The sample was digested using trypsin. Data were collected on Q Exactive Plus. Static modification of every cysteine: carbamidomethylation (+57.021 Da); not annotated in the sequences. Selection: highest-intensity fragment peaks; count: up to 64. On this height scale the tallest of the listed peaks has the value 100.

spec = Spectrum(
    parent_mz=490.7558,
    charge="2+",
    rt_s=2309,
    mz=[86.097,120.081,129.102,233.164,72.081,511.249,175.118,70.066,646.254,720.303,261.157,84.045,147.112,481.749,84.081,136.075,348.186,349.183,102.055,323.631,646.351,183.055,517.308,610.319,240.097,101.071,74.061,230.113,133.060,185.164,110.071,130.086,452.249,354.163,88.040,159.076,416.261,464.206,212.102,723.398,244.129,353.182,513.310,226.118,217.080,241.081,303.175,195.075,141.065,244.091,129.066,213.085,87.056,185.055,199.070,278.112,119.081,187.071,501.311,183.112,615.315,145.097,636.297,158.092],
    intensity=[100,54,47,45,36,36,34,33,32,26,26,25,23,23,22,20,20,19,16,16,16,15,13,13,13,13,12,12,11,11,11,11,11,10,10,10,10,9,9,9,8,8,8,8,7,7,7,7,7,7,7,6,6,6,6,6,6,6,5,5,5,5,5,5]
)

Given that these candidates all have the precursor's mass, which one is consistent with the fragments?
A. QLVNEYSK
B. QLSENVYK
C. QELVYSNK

The answer is QELVYSNK, option C. b and y ions with a match: 1 for A, 1 for B and 6 for C.

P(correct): 99%
What each peak is: imm V at 72.08, imm E-H2O at 84.05, imm K-NH3 at 84.08, imm L/I at 86.10, imm N at 87.06, a_1 at 101.07, imm E at 102.06, y_1-H2O at 129.10, y_1-NH3 at 130.09, imm Y at 136.08, y_1 at 147.11, a_2 at 230.11, b_2-H2O at 240.10, b_2-NH3 at 241.08, y_2-NH3 at 244.13, y_2 at 261.16, y_3 at 348.19, b_3-H2O at 353.18, b_3-NH3 at 354.16, b_4-H2O at 452.25, prec-H2O^2 at 481.75, y_4 at 511.25, y_5 at 610.32, b_5-H2O at 615.32, y_6 at 723.40